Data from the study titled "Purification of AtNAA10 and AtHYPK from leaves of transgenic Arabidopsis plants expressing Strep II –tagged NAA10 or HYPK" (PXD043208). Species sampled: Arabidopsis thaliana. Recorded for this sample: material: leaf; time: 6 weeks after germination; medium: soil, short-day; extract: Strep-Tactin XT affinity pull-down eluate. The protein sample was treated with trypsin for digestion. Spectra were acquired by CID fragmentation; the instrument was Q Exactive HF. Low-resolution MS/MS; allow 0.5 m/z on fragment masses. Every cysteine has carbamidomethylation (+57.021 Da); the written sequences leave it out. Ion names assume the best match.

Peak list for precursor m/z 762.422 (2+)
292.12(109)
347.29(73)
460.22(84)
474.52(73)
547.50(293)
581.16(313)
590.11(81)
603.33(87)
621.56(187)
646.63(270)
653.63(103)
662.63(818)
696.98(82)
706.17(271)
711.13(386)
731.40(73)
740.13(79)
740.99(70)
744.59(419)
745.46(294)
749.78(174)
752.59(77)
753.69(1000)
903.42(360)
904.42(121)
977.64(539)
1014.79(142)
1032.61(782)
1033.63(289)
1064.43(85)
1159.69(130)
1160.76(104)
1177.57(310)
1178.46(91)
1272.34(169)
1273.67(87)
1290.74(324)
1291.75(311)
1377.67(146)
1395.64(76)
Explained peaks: 347.29 -> y3, 460.22 -> y4, 547.50 -> y5, 646.63 -> y6, 903.42 -> y8, 1032.61 -> y9, 581.16 -> y10++, 662.63 -> y11++, 706.17 -> y12++, 621.56 -> b5, 977.64 -> b8, 1064.43 -> b9, 1177.57 -> b10, 1290.74 -> b11, 1377.67 -> b12, 1014.79 -> y9-H2O, 653.63 -> y11-H2O++, 696.98 -> y12-H2O++, 474.52 -> b4-H2O, 603.33 -> b5-H2O, 731.40 -> b6-H2O, 1159.69 -> b10-H2O, 1273.67 -> b11-NH3, 753.69 -> parent-H2O++, 904.42 -> y8 13C, 1033.63 -> y9 13C, 1178.46 -> b10 13C, 1291.75 -> b11 13C
Ranking:
1. LSYKEQEVSLLSK (confidence 0.99)
Modified residues: none
Elemental formula: C68H114N16O23
Calculated mass: 1522.8243 Da
Matched intensity: 79%
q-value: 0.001
Neutral mass: 1522.829 Da
Order taken from the database: Q6-E7